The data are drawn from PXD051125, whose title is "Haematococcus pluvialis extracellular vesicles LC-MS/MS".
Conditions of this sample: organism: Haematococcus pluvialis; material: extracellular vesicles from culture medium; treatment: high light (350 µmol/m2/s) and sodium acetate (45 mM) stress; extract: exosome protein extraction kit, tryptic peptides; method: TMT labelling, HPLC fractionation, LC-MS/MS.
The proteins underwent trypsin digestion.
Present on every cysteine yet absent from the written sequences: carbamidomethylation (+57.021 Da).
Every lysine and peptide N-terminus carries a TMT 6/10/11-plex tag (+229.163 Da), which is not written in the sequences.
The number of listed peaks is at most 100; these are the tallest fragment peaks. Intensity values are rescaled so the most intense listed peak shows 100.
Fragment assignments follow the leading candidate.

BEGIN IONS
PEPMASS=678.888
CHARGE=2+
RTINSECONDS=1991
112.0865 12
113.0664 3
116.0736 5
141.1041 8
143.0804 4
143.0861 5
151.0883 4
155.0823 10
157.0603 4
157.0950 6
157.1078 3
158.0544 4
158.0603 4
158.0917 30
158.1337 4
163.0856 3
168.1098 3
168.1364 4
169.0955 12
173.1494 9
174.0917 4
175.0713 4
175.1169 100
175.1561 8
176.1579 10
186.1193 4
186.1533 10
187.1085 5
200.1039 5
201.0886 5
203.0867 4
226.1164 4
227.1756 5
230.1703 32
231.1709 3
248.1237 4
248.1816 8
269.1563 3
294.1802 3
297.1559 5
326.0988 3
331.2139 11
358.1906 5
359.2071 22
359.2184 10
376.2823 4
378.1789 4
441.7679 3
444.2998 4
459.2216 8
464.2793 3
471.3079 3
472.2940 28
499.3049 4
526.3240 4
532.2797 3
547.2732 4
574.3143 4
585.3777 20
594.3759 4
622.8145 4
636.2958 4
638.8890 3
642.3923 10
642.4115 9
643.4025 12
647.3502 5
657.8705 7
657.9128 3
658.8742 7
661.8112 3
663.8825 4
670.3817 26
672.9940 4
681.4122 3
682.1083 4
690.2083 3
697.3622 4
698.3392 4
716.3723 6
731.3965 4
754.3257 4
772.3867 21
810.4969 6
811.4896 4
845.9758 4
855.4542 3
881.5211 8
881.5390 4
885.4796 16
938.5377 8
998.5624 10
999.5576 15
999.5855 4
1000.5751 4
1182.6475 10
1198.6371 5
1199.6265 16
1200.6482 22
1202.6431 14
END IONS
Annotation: 175.1169 = y(1); 230.1703 = tag ion; 158.0917 = y(1)-NH3; 472.2940 = b(2); 670.3817 = precursor-NH3++; 772.3867 = y(8); 585.3777 = b(3); 885.4796 = y(9); 112.0865 = Imm-R-NH3; 169.0955 = int. PA; 331.2139 = a(1); 359.2184 = b(1); 998.5624 = y(10); 155.0823 = int. GP; 1182.6475 = b(10); 642.4115 = b(4); 881.5211 = b(7); 459.2216 = y(4)-NH3; 810.4969 = b(6); 358.1906 = y(7)++; 297.1559 = int. GPAA; 187.1085 = int. VS; 227.1756 = int. LL; 378.1789 = y(8)-NH3++; 226.1164 = int. GPA; 698.3392 = y(7)-NH3; 143.0804 = int. AA; 547.2732 = y(5); 444.2998 = a(2); 697.3622 = y(7)-H2O; 157.1078 = y(1)-H2O; 231.1709 = tag ion iso1
Peptide call: ELLGPAAVSDR
Est. probability: 0.99
Modified residues: only the fixed ones; Intensity explained: 53%; From protein: Uncharacterized protein (HaLaN_21769, A0A6A0A338); Location: 340-350; Observed mass: 1355.761 Da